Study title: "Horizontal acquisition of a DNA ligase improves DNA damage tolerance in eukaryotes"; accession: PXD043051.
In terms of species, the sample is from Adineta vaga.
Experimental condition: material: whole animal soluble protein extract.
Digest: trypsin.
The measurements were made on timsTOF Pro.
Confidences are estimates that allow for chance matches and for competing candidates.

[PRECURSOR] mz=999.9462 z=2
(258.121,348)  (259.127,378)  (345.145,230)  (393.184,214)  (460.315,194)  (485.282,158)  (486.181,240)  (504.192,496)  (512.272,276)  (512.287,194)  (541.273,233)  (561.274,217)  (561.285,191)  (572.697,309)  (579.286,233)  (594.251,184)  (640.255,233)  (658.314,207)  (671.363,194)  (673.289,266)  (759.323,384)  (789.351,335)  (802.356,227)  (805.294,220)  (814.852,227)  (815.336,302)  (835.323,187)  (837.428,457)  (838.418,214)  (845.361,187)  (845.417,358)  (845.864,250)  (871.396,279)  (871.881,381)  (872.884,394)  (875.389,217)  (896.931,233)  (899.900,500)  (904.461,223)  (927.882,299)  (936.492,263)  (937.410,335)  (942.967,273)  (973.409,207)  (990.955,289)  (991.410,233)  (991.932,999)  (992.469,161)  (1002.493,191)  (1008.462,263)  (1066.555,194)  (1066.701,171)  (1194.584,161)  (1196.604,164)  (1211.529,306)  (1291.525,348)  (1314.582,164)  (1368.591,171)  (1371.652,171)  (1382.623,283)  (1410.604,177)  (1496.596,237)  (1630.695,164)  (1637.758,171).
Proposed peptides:
* WAIDM[Oxidation]ATADYHFHNYK: 0.90
PTMs: oxidation on M5 | Formula: C92H123N23O26S | Explained intensity: 20% | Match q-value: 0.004 | Residues whose order the peaks leave open: W1-A2, D4-D9, H13-N14, Y15-K16
Fragment assignments:
258.121: b2
561.274: y4
814.852: y13++
845.361: b14++
845.417: y6
845.864: b14++ isotope
871.396: y14++
973.409: b9-H2O
990.955: prec-H2O++
991.410: b9
1008.462: y7
1291.525: b11
1496.596: y12-NH3